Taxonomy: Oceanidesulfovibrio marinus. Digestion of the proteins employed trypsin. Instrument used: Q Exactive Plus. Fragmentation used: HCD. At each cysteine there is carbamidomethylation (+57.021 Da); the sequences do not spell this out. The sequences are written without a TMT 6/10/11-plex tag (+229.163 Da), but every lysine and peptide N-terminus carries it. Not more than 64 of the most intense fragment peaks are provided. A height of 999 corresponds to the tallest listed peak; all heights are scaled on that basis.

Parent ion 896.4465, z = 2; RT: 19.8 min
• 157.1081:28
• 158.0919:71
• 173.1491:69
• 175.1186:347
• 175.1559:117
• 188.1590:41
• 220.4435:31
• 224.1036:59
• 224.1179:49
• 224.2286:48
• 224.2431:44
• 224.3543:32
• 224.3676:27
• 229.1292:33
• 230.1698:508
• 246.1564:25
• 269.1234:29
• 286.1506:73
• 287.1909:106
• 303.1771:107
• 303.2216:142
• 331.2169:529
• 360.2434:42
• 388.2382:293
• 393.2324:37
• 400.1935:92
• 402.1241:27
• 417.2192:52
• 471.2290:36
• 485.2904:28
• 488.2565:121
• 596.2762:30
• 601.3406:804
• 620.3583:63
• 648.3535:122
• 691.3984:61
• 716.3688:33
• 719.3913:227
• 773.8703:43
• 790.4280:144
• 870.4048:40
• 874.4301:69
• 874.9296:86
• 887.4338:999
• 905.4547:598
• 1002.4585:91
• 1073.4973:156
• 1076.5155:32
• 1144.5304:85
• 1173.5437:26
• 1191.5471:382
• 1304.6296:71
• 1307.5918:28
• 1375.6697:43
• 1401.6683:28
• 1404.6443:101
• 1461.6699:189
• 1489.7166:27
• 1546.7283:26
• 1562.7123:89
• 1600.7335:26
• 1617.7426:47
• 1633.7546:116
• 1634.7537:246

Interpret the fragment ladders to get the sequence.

The precursor sits at m/z 896.4465 with charge 2+, so the neutral mass is 1790.878 Da.

y ions in order from the C-terminus, measured from water plus a proton (19.018):
y1 175.1186: +156.1008 = R
y2 246.1564: +71.0378 = A
y3 303.1771: +57.0207 = G
y4 417.2192: +114.0421 = N
y5 488.2565: +71.0373 = A
y6 601.3406: +113.0841 = L/I
y7 716.3688: +115.0282 = D
y9 887.4338: +171.0650 = possibly G + N (order not shown)
y10 1002.4585: +115.0247 = D
y11 1073.4973: +71.0388 = A
y12 1144.5304: +71.0331 = A
y13 1307.5918: +163.0614 = Y
y14 1404.6443: +97.0525 = P
y15 1461.6699: +57.0256 = G
Gap between the last y ion and the whole peptide (MH+): 330.22 = T with the terminal +229.16

Beginning at a proton (1.007), read the b ions from the N-terminus:
b1 331.2169: +330.2096 = T with the terminal +229.16
b2 388.2382: +57.0213 = G
b3 485.2904: +97.0522 = P
b4 648.3535: +163.0631 = Y
b5 719.3913: +71.0378 = A
b6 790.4280: +71.0367 = A
b7 905.4547: +115.0267 = D
b9 1076.5155: +171.0608 = possibly G + N (order not shown)
b10 1191.5471: +115.0316 = D
b11 1304.6296: +113.0825 = L/I
b12 1375.6697: +71.0401 = A
b13 1489.7166: +114.0469 = N
b14 1546.7283: +57.0117 = G
The whole peptide (MH+ - H2O) lies 227.15 above the last b ion, matching possibly A + R, or L/I + N, or Q + V (order not shown)

Reading, N- to C-terminus: TGPYAAD[171.0608 Da]DLANGAR (unresolved stretches are given as masses). Read L as L or I.

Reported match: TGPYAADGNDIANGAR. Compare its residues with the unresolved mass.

Gap 171.0608 -> GN (171.064)
Total: 1790.875 Da calculated, 1790.878 Da from the precursor.

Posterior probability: 99%
Assigned peaks: 175.1186 -> y1 | 246.1564 -> y2 | 303.1771 -> y3 | 417.2192 -> y4 | 488.2565 -> y5 | 601.3406 -> y6 | 716.3688 -> y7 | 887.4338 -> y9 | 1002.4585 -> y10 | 1073.4973 -> y11 | 1144.5304 -> y12 | 1307.5918 -> y13 | 1404.6443 -> y14 | 1461.6699 -> y15 | 331.2169 -> b1 | 388.2382 -> b2 | 485.2904 -> b3 | 648.3535 -> b4 | 719.3913 -> b5 | 790.4280 -> b6 | 905.4547 -> b7 | 1076.5155 -> b9 | 1191.5471 -> b10 | 1304.6296 -> b11 | 1375.6697 -> b12 | 1489.7166 -> b13 | 1546.7283 -> b14 | 157.1081 -> y1-H2O | 158.0919 -> y1-NH3 | 229.1292 -> y2-NH3 | 286.1506 -> y3-NH3 | 400.1935 -> y4-NH3 | 471.2290 -> y5-NH3 | 870.4048 -> y9-NH3 | 1173.5437 -> b10-H2O | 1600.7335 -> b15-NH3 | 303.2216 -> a1 | 360.2434 -> a2 | 620.3583 -> a4 | 691.3984 -> a5 | 402.1241 -> int(DGND) | 230.1698 -> cleaved tag